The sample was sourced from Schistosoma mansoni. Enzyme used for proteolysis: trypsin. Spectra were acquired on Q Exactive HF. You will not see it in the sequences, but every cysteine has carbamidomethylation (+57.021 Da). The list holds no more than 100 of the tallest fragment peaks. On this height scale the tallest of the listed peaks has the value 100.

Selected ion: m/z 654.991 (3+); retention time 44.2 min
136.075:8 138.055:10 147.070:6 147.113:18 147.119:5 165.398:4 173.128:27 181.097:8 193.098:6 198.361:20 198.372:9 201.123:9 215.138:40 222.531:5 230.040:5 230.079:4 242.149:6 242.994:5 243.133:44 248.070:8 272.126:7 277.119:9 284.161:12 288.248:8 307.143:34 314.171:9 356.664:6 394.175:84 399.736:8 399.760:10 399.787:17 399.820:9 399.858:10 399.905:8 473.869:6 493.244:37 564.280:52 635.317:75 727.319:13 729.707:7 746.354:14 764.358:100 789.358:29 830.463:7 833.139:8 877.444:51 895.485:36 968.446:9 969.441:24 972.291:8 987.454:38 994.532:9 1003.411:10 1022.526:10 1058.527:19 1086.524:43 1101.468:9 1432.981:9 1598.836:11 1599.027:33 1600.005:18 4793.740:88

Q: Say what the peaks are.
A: 147.113 = y1, 173.128 = TV-CO internal, 201.123 = TV internal, 215.138 = a2, 242.149 = AAV internal, 243.133 = b2, 248.070 = SC internal, 272.126 = EAA internal, 307.143 = y2, 314.171 = LEA internal, 394.175 = y3, 493.244 = y4, 564.280 = y5, 635.317 = y6, 746.354 = y7-H2O, 764.358 = y7, 789.358 = b6, 877.444 = y8, 969.441 = b8-H2O, 987.454 = b8, 1022.526 = b9-CH4SO, 1058.527 = a9, 1086.524 = b9

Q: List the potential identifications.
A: LEM[Oxidation]NREPTVLEAAVSCK
Est. probability: 99%
Other possibilities: none close

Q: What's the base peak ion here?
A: mz=764.358; ion=y7; description=the last 7 residues (EAAVSCK), charge 1+

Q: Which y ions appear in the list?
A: y1, y2, y3, y4, y5, y6, y7 and y8.